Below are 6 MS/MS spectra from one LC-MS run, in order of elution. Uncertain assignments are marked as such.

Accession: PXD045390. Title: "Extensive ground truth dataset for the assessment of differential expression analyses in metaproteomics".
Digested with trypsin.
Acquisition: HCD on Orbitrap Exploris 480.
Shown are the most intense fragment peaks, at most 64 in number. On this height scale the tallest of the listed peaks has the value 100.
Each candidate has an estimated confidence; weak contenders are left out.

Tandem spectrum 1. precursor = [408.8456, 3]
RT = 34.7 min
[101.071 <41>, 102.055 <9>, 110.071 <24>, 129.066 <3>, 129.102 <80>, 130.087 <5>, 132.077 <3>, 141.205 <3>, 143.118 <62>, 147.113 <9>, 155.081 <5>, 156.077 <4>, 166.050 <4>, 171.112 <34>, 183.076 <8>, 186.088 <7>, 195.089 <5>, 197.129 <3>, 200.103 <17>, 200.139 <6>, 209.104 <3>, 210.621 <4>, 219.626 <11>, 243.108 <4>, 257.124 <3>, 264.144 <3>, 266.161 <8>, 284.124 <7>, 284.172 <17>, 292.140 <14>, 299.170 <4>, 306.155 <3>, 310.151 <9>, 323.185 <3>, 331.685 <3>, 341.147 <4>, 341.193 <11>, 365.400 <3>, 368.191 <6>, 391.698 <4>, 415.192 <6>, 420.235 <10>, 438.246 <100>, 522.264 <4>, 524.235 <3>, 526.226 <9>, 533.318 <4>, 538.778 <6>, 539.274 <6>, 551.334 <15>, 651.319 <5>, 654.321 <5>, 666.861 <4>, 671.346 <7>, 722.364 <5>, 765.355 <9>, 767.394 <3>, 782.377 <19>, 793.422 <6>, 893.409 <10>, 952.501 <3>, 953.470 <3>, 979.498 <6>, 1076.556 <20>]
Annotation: -
What it could be: unidentified
Several fragments fit a peptide of similar m/z: VAQGAKPGEGGQLPGHK, 4+, precursor 408.47. Ions: y1 147.113, b2 171.112, y2 284.172, b3 299.170, y3 341.193, y4 438.246, y5 551.334, y10 979.498

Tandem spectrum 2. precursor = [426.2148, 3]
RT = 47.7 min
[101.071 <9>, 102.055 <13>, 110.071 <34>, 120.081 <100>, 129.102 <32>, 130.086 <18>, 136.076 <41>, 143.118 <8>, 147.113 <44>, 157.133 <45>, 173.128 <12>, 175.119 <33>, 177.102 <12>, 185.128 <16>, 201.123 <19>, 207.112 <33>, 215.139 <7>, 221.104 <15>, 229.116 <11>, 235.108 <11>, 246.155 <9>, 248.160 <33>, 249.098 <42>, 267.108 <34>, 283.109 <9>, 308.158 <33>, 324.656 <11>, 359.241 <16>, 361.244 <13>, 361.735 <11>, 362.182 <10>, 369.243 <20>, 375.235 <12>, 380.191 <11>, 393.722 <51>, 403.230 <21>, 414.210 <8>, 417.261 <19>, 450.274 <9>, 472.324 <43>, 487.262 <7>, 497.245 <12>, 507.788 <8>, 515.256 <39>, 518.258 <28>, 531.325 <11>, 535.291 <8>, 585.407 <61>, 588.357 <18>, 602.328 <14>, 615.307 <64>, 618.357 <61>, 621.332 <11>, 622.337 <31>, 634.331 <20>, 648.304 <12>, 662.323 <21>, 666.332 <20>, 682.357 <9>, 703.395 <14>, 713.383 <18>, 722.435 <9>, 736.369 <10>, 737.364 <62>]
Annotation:
* 175.119 = y1
* 403.230 = y3
* 518.258 = y4
* 615.307 = y5
* 308.158 = y5^2
* 414.210 = b4
* 515.256 = b5
* 662.323 = b6
* 380.191 = b7^2
* 497.245 = b5-18
* 487.262 = a5
* 634.331 = a6
* 102.055 = E immonium
* 120.081 = F immonium
What it could be:
1) ARGETFPDVER | 0.95
Mods: none
Order not shown by the fragments: A1-E4, V9-E10

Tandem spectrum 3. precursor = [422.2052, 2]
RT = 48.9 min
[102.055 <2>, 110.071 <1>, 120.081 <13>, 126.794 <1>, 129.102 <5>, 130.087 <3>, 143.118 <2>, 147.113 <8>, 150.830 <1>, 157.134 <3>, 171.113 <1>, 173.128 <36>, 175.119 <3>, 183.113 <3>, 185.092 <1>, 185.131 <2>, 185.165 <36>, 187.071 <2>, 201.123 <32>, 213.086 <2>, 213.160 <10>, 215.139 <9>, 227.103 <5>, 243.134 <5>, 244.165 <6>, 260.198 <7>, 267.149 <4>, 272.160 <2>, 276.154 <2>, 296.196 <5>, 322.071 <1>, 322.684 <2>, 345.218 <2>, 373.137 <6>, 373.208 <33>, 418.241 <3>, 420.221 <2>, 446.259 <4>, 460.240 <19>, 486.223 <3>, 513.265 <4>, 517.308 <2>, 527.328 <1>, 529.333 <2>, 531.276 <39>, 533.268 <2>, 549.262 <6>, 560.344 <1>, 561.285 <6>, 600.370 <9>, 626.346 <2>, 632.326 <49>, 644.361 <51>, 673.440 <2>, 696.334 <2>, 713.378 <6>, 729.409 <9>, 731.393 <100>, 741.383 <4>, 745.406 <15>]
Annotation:
* 147.113 = y1
* 244.165 = y2
* 373.208 = y3
* 460.240 = y4
* 129.102 = y1-18
* 130.087 = y1-17
* 183.113 = b2-64
* 227.103 = b4-18^2
* 102.055 = E immonium
* 110.071 = H immonium
What it could be:
1) VM(+15.99)HSEPK | 0.45

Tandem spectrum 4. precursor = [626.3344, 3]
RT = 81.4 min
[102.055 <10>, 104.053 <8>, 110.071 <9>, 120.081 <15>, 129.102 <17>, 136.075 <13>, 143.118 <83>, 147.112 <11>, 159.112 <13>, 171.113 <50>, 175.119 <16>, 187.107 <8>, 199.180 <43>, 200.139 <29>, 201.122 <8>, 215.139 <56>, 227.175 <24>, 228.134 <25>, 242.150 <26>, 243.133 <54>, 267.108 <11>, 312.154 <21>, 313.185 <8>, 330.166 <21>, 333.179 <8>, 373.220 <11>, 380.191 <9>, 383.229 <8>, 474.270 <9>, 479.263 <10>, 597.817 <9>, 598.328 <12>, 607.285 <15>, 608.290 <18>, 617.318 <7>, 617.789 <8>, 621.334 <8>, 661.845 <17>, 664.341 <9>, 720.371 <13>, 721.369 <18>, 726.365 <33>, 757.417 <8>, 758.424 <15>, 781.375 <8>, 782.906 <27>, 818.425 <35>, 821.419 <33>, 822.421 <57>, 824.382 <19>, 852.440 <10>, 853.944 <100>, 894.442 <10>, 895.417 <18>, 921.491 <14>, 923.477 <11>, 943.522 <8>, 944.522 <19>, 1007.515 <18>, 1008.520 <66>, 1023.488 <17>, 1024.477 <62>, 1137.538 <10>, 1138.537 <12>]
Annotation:
* 175.119 = y1
* 597.817 = y10^2
* 661.845 = y11^2
* 726.365 = y12^2
* 782.906 = y13^2
* 818.425 = y14^2
* 853.944 = y15^2
* 171.113 = b2
* 242.150 = b3
* 313.185 = b4
* 143.118 = a2
* 102.055 = E immonium
* 136.075 = Y immonium
What it could be:
1) AVAALEQYVQSSGLERR | 0.90
Mods: none
Order not shown by the fragments: A1-V2, Y8-R16
Probably mixed in: LESVTLDM(+15.99)LGR, 2+, precursor 625.32. Ions: b2 243.133, b3 330.166, y5 607.285, y6 720.371, y7 821.419, y9 1007.515

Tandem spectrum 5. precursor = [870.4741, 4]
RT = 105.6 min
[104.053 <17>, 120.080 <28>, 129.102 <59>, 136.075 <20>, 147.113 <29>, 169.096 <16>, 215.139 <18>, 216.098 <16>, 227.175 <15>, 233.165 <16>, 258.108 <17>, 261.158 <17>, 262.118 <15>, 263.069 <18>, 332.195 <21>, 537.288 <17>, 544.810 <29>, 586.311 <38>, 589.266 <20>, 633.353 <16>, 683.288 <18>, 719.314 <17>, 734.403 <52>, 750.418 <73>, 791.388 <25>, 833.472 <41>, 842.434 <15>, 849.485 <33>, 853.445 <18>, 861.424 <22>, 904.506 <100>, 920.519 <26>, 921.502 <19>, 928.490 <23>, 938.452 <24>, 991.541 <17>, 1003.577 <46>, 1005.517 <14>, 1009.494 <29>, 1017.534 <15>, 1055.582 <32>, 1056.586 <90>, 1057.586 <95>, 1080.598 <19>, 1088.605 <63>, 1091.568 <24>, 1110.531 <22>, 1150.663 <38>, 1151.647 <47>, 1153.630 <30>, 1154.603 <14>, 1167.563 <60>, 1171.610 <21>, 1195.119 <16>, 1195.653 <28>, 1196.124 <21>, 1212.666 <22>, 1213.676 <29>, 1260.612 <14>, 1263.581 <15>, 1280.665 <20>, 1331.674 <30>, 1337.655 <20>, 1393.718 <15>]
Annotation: -
What it could be: unknown
Several fragments fit a peptide of similar m/z: KAMENLLQKDPSINVIHTINEPAAVGAYQALK, 4+, precursor 869.96. Ions: y1 147.113, y7 750.418, y8 849.485, y9 920.519, b8 928.490, b9 1056.586, y11 1088.605, b10 1171.610

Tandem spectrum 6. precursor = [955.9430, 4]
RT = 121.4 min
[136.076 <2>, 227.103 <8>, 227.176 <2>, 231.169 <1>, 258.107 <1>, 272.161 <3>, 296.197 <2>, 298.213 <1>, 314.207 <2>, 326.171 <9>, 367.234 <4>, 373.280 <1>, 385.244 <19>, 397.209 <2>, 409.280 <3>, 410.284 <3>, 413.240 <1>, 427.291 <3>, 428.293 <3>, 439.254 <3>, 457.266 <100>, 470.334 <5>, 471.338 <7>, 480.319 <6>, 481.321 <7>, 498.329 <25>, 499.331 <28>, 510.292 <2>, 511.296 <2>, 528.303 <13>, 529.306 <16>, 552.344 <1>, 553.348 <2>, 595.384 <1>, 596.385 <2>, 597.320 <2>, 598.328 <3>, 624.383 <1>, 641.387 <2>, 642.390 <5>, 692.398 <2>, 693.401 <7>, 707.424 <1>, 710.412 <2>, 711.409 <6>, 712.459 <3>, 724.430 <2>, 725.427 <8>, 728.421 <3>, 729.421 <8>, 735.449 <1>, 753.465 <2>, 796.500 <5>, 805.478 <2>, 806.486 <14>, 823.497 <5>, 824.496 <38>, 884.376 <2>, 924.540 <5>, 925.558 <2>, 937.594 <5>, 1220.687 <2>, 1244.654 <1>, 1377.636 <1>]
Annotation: -
What it could be: no peptide assigned